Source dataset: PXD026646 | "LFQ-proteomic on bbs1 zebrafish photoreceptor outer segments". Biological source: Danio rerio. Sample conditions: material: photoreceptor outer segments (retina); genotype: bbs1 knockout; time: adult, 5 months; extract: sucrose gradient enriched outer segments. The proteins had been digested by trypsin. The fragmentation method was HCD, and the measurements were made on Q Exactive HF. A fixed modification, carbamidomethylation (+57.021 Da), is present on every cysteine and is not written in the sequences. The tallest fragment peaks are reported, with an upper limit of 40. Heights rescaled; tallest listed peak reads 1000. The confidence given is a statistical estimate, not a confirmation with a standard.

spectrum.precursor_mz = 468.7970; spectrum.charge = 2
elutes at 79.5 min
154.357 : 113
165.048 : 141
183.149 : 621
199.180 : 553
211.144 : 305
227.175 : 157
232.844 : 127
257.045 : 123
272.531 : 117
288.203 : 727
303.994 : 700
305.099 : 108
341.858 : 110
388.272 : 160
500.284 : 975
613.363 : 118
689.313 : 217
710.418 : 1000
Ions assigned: 288.203 = y2+; 500.284 = y4+; 613.363 = y5+; 710.418 = y6+; 227.175 = b2+; 199.180 = a2+; 183.149 = int. LP-CO; 211.144 = int. LP
Likeliest peptide: ILPIPDLR
Confidence: almost certain
Chemical formula: C44H77N11O11
Bond coverage: 4 of 7
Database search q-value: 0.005
Observed mass: 935.579 Da